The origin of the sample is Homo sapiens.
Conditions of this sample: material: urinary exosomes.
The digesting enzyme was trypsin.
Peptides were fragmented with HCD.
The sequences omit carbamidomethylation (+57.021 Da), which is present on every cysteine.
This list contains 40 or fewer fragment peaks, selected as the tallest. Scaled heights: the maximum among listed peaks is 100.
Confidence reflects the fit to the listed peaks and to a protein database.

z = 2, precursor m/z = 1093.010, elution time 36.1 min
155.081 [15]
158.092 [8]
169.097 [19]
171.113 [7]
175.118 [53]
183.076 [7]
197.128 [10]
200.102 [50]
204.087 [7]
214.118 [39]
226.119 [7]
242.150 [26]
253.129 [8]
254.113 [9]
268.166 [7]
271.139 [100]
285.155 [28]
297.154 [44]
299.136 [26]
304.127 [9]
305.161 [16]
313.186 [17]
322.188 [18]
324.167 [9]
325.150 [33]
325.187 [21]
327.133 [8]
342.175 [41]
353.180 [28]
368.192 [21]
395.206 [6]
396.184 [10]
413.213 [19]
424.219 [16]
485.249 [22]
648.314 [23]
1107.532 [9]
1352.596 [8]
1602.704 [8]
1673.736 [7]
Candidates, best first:
  AAQAAVASYN[Deamidated]MGSNSIYYFR (possible)
  AAQAAVASYNMGSN[Deamidated]SIYYFR (unlikely)
Localization is not certain.
Source protein: Cystatin-M (CST6, Q15828)
Location: 51-70
Observed mass: 2184.005 Da
Peaks accounted for (top candidate): 158.092 is y1-NH3, 171.113 is internal AV, 175.118 is y1, 200.102 is internal AQ, 242.150 is internal AAV, 253.129 is b3-H2O, 254.113 is b3-NH3, 271.139 is b3, 305.161 is y2-NH3, 313.186 is internal AAVA, 322.188 is y2, 324.167 is b4-H2O, 325.150 is b4-NH3, 327.133 is internal YY, 342.175 is b4, 395.206 is b5-H2O, 396.184 is b5-NH3, 413.213 is b5, 485.249 is y3, 648.314 is y4, 1352.596 is y11, 1602.704 is y13, 1673.736 is y14